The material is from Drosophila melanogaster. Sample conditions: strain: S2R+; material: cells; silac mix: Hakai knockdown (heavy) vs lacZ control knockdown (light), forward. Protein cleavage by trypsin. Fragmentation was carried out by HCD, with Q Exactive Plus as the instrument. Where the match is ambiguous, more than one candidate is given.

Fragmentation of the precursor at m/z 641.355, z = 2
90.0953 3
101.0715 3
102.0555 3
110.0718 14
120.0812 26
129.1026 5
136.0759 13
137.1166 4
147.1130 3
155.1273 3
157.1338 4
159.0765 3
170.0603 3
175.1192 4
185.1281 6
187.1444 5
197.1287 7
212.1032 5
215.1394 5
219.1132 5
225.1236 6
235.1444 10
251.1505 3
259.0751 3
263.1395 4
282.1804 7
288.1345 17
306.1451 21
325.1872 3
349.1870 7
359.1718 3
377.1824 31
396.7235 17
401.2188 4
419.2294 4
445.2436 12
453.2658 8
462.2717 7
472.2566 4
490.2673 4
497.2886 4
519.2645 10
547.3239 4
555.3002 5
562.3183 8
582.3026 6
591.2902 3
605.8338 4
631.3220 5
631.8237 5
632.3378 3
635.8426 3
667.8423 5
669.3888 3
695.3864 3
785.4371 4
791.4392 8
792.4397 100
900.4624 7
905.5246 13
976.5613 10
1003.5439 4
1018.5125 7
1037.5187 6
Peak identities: 185.1281 y(1), 282.1804 y(2), 445.2436 y(3), 582.3026 y(4), 695.3864 y(5), 792.4397 y(6), 396.7235 y(6)++, 905.5246 y(7), 453.2658 y(7)++, 976.5613 y(8), 562.3183 y(9)++, 605.8338 y(10)++, 159.0765 b(2), 306.1451 b(3), 377.1824 b(4), 490.2673 b(5), 288.1345 b(3)-H2O, 359.1718 b(4)-H2O, 472.2566 b(5)-H2O, 349.1870 a(4), 462.2717 a(5), 219.1132 internal FA, 251.1505 internal LH, 419.2294 internal SFAL, 110.0718 imm. H, 120.0812 imm. F, 136.0759 imm. Y
Peptide call: ASFALPLHYPR[Label:13C(6)15N(4)]
ID confidence: 0.99
Formula: C55[13C]6H90N12[15N]4O14 | Intensity explained: 67% | Bonds covered: 10 of 10 | Stretches of unproven order: none